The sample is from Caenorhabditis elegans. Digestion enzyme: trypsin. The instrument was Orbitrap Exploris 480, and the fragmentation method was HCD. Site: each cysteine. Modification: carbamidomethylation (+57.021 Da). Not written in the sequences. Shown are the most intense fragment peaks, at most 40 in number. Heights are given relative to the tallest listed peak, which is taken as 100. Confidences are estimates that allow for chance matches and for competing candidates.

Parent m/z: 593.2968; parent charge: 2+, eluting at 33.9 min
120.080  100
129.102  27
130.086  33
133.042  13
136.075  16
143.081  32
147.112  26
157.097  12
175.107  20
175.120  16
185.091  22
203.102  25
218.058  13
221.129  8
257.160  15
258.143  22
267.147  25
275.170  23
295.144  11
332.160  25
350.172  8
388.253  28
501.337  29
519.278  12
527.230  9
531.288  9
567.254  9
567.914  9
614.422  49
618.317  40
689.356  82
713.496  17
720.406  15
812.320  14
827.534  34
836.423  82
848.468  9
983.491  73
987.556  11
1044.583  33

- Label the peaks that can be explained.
  y1 +R at 175.120, y4 +QVE at 531.288, y5 +S at 618.317, y6 +A at 689.356, y7 +F at 836.423, y8 +F at 983.491, b2 +TT at 203.102, b3 +F at 350.172, b2-H2O at 185.091, b3-H2O at 332.160, a2 at 175.107, internal FF-CO at 267.147, internal FF at 295.144, imm. F at 120.080

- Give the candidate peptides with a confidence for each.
  TTFFASQVER - very strong, 99%